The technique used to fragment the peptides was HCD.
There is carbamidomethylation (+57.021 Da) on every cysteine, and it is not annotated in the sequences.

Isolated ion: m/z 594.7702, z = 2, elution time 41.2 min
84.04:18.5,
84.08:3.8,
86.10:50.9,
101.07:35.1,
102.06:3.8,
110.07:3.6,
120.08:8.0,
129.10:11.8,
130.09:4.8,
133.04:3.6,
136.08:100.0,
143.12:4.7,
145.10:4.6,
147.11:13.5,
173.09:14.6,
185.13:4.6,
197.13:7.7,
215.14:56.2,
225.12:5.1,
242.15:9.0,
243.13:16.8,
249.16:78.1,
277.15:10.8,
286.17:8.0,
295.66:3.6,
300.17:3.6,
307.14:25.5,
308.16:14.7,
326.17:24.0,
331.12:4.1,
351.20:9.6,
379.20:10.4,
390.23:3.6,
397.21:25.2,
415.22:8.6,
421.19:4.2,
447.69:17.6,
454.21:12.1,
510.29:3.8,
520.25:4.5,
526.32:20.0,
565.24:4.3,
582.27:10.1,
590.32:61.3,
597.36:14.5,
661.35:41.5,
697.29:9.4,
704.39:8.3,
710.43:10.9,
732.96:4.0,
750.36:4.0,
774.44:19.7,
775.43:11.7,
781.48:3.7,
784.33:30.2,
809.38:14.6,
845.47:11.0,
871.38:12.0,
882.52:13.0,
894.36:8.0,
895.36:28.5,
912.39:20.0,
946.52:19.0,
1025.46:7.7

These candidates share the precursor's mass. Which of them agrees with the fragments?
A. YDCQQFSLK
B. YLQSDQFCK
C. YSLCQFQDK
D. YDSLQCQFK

B. Matches among the b and y ions: 2 for A, 9 for B, 2 for C and 4 for D.

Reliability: confident, 99%
Peak assignments:
84.04 Q-NH3 immonium
84.08 K-NH3 immonium
86.10 L/I immonium
101.07 Q immonium
120.08 F immonium
129.10 y1-H2O
130.09 y1-NH3
133.04 C(cam) immonium
136.08 Y immonium
147.11 y1
242.15 int(LQ)
249.16 a2
277.15 b2
307.14 y2
331.12 int(QSD)
447.69 y7-H2O^2
454.21 y3
565.24 y4-NH3
582.27 y4
697.29 y5
784.33 y6
895.36 y7-NH3
912.39 y7
1025.46 y8